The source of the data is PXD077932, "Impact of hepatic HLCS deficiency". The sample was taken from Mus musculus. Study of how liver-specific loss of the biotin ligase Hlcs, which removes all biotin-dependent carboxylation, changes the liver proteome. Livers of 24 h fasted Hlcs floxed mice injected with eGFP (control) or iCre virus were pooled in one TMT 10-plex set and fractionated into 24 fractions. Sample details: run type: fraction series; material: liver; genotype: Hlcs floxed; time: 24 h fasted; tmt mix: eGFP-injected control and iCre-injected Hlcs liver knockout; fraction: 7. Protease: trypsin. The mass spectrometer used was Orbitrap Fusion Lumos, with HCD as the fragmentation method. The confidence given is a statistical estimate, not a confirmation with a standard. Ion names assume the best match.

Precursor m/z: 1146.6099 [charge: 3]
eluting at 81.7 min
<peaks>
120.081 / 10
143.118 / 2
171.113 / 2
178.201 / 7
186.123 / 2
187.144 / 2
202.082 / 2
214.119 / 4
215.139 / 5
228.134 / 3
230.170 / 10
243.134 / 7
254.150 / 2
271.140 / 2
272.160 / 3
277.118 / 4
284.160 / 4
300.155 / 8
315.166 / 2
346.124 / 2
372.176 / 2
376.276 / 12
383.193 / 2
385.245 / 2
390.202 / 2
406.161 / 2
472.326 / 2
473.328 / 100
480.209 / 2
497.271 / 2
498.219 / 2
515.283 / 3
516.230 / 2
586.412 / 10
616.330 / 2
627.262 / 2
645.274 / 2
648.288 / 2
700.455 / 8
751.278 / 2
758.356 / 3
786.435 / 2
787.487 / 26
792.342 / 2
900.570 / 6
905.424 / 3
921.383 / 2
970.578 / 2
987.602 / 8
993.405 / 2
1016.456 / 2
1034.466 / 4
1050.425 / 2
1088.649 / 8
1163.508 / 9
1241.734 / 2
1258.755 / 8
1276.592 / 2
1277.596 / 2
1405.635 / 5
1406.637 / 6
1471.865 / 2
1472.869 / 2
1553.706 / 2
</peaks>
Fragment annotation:
y1 +K[+229.1629]: 376.276
y2 +P: 473.328
y3 +L: 586.412
y4 +N: 700.455
y5 +S: 787.487
y6 +I: 900.570
y7 +S: 987.602
y8 +T: 1088.649
y10 +GL: 1258.755
y12 +NV: 1471.865
b2 +IE: 243.134
b3 +G: 300.155
b7: 758.356
b8 +F: 905.424
b9 +E: 1034.466
b10 +E: 1163.508
b11 +L: 1276.592
b12 +E: 1405.635
y5-H2O++: 385.245
y7-NH3: 970.578
y10-NH3: 1241.734
b9-H2O: 1016.456
a2: 215.139
a3: 272.160
int(GL-CO): 143.118
int(GL): 171.113
int(NV-CO): 186.123
int(SN): 202.082
int(NV): 214.119
int(IN): 228.134
int(NVG): 271.140
int(EF): 277.118
int(ISN): 315.166
int(TDE): 346.124
int(EEL): 372.176
int(LEF): 390.202
int(EFE): 406.161
imm F: 120.081
cleaved tag: 230.170
b11 13C: 1277.596
b12 13C: 1406.637
y12 13C: 1472.869
Best hit: IEGLTDEFEELEFLSTINVGLTSISNLPK[+229.1629]
Confidence: 99%
Competing matches: none
Elemental formula: C152[13C]4H250N33[15N]O52
Monoisotopic mass: 3436.8068 Da
Share of listed intensity explained: 85%
Bonds covered: 18 of 28
Protein match: Acidic leucine-rich nuclear phosphoprotein 32 family member A (Anp32a, O35381)
Position in protein: 34-62
Measured neutral mass: 3436.808 Da
Order not fixed by the main ion series: I1-E2, L4-E7, F13-I17, N18-V19, G20-L21